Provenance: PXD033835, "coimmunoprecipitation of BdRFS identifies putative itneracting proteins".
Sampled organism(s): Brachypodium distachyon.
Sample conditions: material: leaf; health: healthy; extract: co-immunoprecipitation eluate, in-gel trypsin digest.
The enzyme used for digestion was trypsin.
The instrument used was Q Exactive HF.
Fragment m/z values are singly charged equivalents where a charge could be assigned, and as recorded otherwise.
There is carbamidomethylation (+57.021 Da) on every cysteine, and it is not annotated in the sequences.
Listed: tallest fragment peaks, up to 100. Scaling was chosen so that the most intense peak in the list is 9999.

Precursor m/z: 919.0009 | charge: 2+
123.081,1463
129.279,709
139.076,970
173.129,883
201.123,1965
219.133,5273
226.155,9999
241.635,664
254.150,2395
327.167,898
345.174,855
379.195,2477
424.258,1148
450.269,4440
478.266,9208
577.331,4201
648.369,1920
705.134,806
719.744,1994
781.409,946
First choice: [Gln->pyro-Glu]-QLPGVVALDEAVTVGSVTV
Match confidence: 0.90
Modified residues: cyclisation to pyroglutamate on the N-terminus
Monoisotopic mass: 1835.9880 Da
Precursor error: -0.4 ppm
Share of listed intensity explained: 62%
Bond coverage: 5 of 18
Taxon: Brachypodium distachyon
Measured neutral mass: 1835.987 Da
Stretches of unproven order: Q1-G4, L8-V17, T18-V19
Fragment matches:
* 201.123 = y2-18
* 219.133 = y2
* 254.150 = int. PGV
* 345.174 = int. TVGS
* 379.195 = b4
* 450.269 = a5
* 478.266 = b5
* 577.331 = b6
* 648.369 = b7